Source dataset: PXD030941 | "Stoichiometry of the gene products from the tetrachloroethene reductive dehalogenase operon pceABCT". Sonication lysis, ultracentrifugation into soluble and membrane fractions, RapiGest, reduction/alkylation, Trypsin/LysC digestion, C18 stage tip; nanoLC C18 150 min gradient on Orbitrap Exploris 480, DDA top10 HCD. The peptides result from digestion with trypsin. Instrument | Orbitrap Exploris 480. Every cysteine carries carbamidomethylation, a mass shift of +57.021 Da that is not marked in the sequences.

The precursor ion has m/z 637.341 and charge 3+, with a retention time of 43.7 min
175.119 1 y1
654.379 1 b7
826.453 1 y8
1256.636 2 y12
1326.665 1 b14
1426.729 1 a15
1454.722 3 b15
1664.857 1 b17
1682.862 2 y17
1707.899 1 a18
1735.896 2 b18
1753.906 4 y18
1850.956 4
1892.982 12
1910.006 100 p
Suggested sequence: RAGGGVRPGFEGGQQPLAR [very likely, 90%]
Modified residues: none | Molecular formula: C81H132N30O24 | Calculated mass: 1909.0031 Da | Share of listed intensity explained: 88% | Specificity: one end was not made by the enzyme